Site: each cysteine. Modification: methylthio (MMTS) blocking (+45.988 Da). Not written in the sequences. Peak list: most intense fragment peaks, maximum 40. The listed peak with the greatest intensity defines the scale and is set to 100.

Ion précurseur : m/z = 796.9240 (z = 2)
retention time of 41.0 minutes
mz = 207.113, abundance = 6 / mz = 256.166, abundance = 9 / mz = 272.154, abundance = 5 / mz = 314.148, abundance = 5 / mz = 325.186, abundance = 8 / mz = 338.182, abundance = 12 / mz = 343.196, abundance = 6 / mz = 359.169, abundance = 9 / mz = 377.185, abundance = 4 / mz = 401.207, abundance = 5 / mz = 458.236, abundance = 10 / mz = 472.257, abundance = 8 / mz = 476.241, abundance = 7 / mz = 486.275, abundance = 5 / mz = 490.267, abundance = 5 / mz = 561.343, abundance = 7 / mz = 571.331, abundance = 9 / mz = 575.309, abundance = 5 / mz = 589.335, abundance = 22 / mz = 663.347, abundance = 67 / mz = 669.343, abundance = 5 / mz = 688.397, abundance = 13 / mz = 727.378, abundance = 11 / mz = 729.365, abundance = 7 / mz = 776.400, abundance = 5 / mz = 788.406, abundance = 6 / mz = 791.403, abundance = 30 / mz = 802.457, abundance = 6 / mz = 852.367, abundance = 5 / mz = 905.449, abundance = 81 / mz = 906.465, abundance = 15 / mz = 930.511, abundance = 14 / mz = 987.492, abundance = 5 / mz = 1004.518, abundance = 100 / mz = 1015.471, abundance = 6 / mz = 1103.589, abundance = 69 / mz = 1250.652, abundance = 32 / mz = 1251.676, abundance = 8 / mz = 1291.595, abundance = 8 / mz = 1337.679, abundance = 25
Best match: AALSFVVNQPEVYR, 99%
Mods: none
Precursor error: -1.5 ppm
Matched intensity: 85%
Observed mass: 1591.833 Da
Residues the ladder does not order: A1-L3, P10-V12, Y13-R14
Fragment assignments:
mz = 207.113, abundance = 6, id = none / mz = 256.166, abundance = 9, id = b3 / mz = 272.154, abundance = 5, id = none / mz = 314.148, abundance = 5, id = none / mz = 325.186, abundance = 8, id = b4-H2O / mz = 338.182, abundance = 12, id = y2 / mz = 343.196, abundance = 6, id = b4 / mz = 359.169, abundance = 9, id = none / mz = 377.185, abundance = 4, id = none / mz = 401.207, abundance = 5, id = none / mz = 458.236, abundance = 10, id = none / mz = 472.257, abundance = 8, id = b5-H2O / mz = 476.241, abundance = 7, id = none / mz = 486.275, abundance = 5, id = none / mz = 490.267, abundance = 5, id = b5 / mz = 561.343, abundance = 7, id = a6 / mz = 571.331, abundance = 9, id = b6-H2O / mz = 575.309, abundance = 5, id = none / mz = 589.335, abundance = 22, id = b6 / mz = 663.347, abundance = 67, id = y5 / mz = 669.343, abundance = 5, id = y11^2 / mz = 688.397, abundance = 13, id = b7 / mz = 727.378, abundance = 11, id = none / mz = 729.365, abundance = 7, id = none / mz = 776.400, abundance = 5, id = none / mz = 788.406, abundance = 6, id = prec-NH3^2 / mz = 791.403, abundance = 30, id = y6 / mz = 802.457, abundance = 6, id = b8 / mz = 852.367, abundance = 5, id = none / mz = 905.449, abundance = 81, id = y7 / mz = 906.465, abundance = 15, id = y7 isotope / mz = 930.511, abundance = 14, id = b9 / mz = 987.492, abundance = 5, id = y8-NH3 / mz = 1004.518, abundance = 100, id = y8 / mz = 1015.471, abundance = 6, id = none / mz = 1103.589, abundance = 69, id = y9 / mz = 1250.652, abundance = 32, id = y10 / mz = 1251.676, abundance = 8, id = y10 isotope / mz = 1291.595, abundance = 8, id = none / mz = 1337.679, abundance = 25, id = y11

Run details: Source organism: Trypanosoma brucei. The sample: genotype: PIH1D1 RNAi knockdown. Peptides were produced with trypsin as the protease. MS instrument: TripleTOF 5600.